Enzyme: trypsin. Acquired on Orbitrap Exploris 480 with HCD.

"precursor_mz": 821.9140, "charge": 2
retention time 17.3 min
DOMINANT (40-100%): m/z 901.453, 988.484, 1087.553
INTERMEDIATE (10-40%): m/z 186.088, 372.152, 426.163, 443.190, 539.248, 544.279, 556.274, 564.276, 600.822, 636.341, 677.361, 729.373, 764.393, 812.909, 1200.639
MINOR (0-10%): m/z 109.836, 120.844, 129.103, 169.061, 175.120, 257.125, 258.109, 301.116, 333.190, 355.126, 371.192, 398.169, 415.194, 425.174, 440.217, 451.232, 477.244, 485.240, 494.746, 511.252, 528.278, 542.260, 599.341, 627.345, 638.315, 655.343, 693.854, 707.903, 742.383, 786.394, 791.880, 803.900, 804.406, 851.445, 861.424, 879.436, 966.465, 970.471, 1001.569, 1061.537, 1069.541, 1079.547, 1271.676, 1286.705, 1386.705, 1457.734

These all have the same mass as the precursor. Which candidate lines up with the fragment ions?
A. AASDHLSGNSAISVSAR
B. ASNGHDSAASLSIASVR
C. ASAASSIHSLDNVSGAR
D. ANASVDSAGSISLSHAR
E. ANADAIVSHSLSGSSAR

Answer: E
Compare the matched b and y ions: 3 for A, 2 for B, 2 for C, 8 for D and 31 for E.

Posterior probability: 0.99
Assigned peaks: 169.061 -> b2-NH3, 175.120 -> y1, 186.088 -> b2, 257.125 -> b3, 258.109 -> internal ADA, 301.116 -> internal NAD, 333.190 -> y3, 355.126 -> b4-NH3, 371.192 -> internal ADAI, 372.152 -> b4, 415.194 -> a5, 426.163 -> b5-NH3, 440.217 -> b9++, 443.190 -> b5, 451.232 -> y9++, 477.244 -> y5, 494.746 -> y10++, 528.278 -> a6, 539.248 -> b6-NH3, 544.279 -> y11++, 556.274 -> b6, 564.276 -> y6, 600.822 -> y12++, 627.345 -> a7, 636.341 -> y13++, 638.315 -> b7-NH3, 655.343 -> b7, 677.361 -> y7, 693.854 -> y14++, 729.373 -> y15++, 764.393 -> y8, 786.394 -> y16++, 812.909 -> p-H2O++, 851.445 -> a9, 861.424 -> b9-H2O, 879.436 -> b9, 901.453 -> y9, 966.465 -> b10, 970.471 -> y10-H2O, 988.484 -> y10, 1061.537 -> b11-H2O, 1069.541 -> y11-H2O, 1079.547 -> b11, 1087.553 -> y11, 1200.639 -> y12, 1271.676 -> y13, 1386.705 -> y14, 1457.734 -> y15